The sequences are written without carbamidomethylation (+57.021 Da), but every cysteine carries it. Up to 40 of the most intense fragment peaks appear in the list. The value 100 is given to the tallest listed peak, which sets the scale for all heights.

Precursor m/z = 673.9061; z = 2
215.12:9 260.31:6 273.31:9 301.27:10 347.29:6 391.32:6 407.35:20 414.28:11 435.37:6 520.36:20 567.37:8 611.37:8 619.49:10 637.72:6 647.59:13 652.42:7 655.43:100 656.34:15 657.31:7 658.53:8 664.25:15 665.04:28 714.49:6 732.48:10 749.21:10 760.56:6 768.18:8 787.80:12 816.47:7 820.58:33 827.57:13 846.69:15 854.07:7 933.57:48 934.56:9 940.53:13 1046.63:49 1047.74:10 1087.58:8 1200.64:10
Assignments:
y2 260.31
y3 407.35
y4 520.36
y5 619.49
y6 732.48
y7 846.69
y8 933.57
y9 1046.63
b4 301.27
b5 414.28
b9 827.57
b10 940.53
b11 1087.58
b12 1200.64
y6-H2O 714.49
a4 273.31
p-H2O²⁺ 665.04
y8 isotope 934.56
y9 isotope 1047.74
Ranked matches:
1) SGGVLSNLVLFLK [99%]
Modified residues: none; Elemental formula: C63H107N15O17; Precursor error: +0.5 ppm; Share of listed intensity explained: 51%; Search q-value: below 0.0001

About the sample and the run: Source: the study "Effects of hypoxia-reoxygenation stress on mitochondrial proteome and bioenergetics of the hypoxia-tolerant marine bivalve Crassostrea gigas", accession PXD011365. Biological source: Magallana gigas. Conditions of this sample: material: gill mitochondria; extract: phosphoprotein-enriched mitochondrial proteins. Enzyme: trypsin. MS/MS fragmentation: CID. Fragments were measured at unit resolution, so match them within 0.5 m/z.